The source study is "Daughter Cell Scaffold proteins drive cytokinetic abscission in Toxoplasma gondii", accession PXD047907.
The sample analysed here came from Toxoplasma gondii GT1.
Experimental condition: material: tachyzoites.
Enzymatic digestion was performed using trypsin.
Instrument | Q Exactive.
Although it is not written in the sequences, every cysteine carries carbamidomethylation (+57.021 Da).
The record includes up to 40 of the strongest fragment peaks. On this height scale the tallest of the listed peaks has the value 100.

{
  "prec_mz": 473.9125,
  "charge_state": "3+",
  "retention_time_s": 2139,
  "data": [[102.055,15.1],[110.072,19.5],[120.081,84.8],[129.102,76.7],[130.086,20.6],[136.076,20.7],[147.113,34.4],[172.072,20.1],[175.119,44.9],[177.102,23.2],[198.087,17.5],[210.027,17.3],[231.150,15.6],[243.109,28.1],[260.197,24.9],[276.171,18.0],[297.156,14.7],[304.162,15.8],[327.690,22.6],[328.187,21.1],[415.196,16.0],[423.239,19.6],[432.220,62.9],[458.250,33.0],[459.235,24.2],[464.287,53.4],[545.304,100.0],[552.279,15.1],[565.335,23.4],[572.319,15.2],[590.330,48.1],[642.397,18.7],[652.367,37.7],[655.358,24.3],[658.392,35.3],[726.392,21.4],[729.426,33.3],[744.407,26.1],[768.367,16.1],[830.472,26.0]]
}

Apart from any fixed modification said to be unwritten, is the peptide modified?
No modification to report.

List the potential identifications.
KFFETDSTGFLK
Match probability: 99%
Not ruled out: none found

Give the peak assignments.
120.081 imm. F, 129.102 y1-18, 464.287 y4, 652.367 y6, 147.113 y1, 260.197 y2, 565.335 y5, 130.086 y1-17, 423.239 b3, 276.171 b2, 552.279 b4, 102.055 imm. E

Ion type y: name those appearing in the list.
y1, y2, y4, y5 and y6.

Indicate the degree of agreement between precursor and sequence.
The calculated m/z equals 473.9100; accordingly, the error equals +5.3 ppm.

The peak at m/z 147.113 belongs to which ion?
Peak m/z 147.113 -> y1: the last residue (K), charge 1+.

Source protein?
Protein transport protein SEC23 (TGGT1_291680, S7VXH0), residues 405 to 416.